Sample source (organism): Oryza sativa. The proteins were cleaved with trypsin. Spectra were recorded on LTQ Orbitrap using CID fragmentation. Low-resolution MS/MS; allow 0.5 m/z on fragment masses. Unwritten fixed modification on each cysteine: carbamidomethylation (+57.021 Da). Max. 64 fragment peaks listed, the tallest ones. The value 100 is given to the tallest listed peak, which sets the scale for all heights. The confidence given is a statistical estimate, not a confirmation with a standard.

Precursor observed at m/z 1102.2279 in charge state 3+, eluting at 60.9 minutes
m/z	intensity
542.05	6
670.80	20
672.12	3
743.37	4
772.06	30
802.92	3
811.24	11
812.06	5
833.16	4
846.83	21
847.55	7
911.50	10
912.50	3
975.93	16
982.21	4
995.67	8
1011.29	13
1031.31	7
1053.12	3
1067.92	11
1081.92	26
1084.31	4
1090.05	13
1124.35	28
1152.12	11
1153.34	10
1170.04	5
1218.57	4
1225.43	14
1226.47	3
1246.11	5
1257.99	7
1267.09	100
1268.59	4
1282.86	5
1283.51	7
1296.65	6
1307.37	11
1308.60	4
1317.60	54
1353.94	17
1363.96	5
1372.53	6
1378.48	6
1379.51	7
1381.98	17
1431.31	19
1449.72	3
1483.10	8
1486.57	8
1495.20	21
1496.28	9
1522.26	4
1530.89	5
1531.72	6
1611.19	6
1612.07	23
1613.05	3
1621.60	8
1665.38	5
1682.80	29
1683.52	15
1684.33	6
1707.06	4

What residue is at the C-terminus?
It is lysine (K).

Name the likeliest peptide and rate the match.
[Acetyl]-ATVEVETPTTVLAEEAPVEATPAAAAAEVEAPK
ID confidence: confident
Could also be: none in contention

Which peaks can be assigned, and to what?
1267.09 is y_26(2+), 1317.60 is y_27(2+), 772.06 is b_7, 1124.35 is y_12, 1081.92 is b_21-18(2+), 846.83 is y_18(2+), 1431.31 is b_29(2+) or y_29(2+), 1381.98 is y_28(2+) or b_28(2+), 975.93 is y_20(2+), 1683.52 is b_16, 1225.43 is y_13, 1011.29 is y_21(2+), 1067.92 is y_22(2+), 811.24 is y_17(2+), 911.50 is y_19(2+), 1621.60 is y_17, 1486.57 is b_30-18(2+), 1031.31 is b_20-18(2+), 1283.51 is b_12, 1257.99 is y_26-18(2+), 542.05 is b_5, 1372.53 is b_28-18(2+), 1296.65 is y_14, 1684.33 is b_16+i, 1246.11 is b_25(2+), 833.16 is b_16-18(2+), 743.37 is y_7, 1218.57 is y_25(2+), 1522.26 is b_31-18(2+), 1226.47 is y_13+i, 672.12 is y_6

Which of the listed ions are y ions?
y6, y7, y12, y13, y14, y17, y18, y19, y20, y21, y22, y25, y26 and y27.

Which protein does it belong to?
Os09g0484200 protein (Os09g0484200, Q0J0T7), residues 2 to 34.

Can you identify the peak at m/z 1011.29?
mz=1011.29; ion=y_21(2+); description=the last 21 residues (AEEAPVEATPAAAAAEVEAPK), charge 2+